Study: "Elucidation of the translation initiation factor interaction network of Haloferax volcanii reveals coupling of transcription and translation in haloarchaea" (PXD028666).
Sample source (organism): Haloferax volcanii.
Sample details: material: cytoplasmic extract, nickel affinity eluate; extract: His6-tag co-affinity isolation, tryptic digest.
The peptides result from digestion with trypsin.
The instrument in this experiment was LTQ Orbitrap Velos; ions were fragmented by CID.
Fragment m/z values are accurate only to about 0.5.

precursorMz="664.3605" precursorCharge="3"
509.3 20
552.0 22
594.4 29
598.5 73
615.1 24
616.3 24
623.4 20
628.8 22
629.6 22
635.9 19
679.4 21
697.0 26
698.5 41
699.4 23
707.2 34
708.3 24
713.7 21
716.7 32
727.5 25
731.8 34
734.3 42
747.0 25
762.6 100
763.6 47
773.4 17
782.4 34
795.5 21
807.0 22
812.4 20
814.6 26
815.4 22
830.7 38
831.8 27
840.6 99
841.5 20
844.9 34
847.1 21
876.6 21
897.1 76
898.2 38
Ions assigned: y(16)^3+ 598.5; b(13)^2+ 707.2; y(12)^2+ 734.3; y(13)^2+ 762.6; y(15)^2+ 840.6; y(16)^2+ 897.1
Call: VVLGVGFNDERPEPPLPR
Match confidence: 0.90
Not ruled out: nothing close
Modifications: none
Formula: C90H143N25O26
Matched intensity: 33%
Measured neutral mass: 1990.060 Da